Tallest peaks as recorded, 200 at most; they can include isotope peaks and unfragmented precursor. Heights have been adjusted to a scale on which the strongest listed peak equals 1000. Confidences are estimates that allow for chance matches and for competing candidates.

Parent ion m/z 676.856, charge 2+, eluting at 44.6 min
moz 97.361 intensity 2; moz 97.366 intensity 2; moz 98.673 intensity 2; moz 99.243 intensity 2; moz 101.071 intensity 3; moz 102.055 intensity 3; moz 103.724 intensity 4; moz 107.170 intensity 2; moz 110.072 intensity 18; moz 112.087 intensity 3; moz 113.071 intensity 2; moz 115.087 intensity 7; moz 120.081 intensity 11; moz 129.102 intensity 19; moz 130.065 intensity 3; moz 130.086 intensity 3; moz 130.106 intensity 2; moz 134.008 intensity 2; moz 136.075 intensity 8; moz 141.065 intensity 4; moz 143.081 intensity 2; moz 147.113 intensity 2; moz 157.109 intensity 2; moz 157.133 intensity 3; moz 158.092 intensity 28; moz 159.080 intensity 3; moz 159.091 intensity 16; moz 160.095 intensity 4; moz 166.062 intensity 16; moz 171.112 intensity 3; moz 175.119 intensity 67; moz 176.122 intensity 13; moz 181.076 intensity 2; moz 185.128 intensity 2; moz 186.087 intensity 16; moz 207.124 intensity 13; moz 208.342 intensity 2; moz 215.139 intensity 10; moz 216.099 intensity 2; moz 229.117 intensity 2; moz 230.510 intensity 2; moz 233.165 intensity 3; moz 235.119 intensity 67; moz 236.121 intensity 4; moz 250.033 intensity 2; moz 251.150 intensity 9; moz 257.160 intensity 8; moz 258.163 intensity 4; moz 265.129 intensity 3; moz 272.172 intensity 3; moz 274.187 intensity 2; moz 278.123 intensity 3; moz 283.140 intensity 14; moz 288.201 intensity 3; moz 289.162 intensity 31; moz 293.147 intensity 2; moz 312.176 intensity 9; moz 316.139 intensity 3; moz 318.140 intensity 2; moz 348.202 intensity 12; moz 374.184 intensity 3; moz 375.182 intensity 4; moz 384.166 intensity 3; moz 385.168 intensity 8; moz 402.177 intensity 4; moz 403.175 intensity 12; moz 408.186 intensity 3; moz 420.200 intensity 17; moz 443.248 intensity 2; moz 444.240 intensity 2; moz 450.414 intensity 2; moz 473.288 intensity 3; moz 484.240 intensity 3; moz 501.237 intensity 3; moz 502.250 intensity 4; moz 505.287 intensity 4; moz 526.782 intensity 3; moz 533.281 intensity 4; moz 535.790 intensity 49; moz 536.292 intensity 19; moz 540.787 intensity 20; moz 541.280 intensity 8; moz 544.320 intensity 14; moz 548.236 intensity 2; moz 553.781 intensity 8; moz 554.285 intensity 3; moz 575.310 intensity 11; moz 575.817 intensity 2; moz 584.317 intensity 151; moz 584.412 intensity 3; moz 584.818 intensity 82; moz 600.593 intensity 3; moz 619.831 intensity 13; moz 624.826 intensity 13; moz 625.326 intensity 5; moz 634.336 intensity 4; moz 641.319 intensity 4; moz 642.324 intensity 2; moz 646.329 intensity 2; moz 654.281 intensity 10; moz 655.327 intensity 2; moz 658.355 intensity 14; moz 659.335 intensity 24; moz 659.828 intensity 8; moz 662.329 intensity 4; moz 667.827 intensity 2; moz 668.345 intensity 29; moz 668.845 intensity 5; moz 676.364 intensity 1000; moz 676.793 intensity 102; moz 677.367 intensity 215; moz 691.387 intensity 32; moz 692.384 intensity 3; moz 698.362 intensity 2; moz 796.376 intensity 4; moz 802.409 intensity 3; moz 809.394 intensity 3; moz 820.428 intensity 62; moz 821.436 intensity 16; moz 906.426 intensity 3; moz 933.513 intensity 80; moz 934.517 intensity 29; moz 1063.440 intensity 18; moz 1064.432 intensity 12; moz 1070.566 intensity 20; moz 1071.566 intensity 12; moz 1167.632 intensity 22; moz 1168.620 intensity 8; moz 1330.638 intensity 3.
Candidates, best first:
* NAPHLEFAGQIR [99%]
Modifications: none
Elemental formula: C60H93N19O17
Calculated mass: 1351.6997 Da
Intensity explained: 36%
Bond coverage: 10 of 11
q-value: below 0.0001
From protein: NADH:flavin oxidoreductase/NADH oxidase (Pden_1197, A1B1A8)
Residues: 276-287
Protein's organism: Paracoccus denitrificans
Stretches of unproven order: G9-Q10
What each peak is:
Q immonium	101.071
E immonium	102.055
H immonium	110.072
R-NH3 immonium	112.087
F immonium	120.081
y1-H2O	157.109
a2	158.092
y1	175.119
y1+i	176.122
b2	186.087
int PH-CO	207.124
int PH	235.119
int PH+i	236.121
int HL	251.150
b3-H2O	265.129
b3	283.140
y2	288.201
int PHL	348.202
b4-NH3	403.175
b4	420.200
y4	473.288
a5	505.287
y9-H2O²⁺	526.782
b5	533.281
y9²⁺	535.790
y9²⁺+i	536.292
y5	544.320
y10-H2O²⁺	575.310
y10-H2O²⁺+i	575.817
y10²⁺	584.317
y10²⁺+i	584.818
y11²⁺	619.831
b6	662.329
p-NH3²⁺	668.345
p-NH3²⁺+i	668.845
y6	691.387
y6+i	692.384
y7-H2O	802.409
b7	809.394
y7	820.428
y7+i	821.436
y8	933.513
y8+i	934.517
y9	1070.566
y9+i	1071.566
y10	1167.632

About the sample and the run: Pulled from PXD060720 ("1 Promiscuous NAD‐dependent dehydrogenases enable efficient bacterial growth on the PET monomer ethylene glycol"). The sample comes from Paracoccus denitrificans SD1. Conditions of this sample: material: cells. The protein sample was treated with trypsin for digestion. Acquisition: HCD on Orbitrap Exploris 480.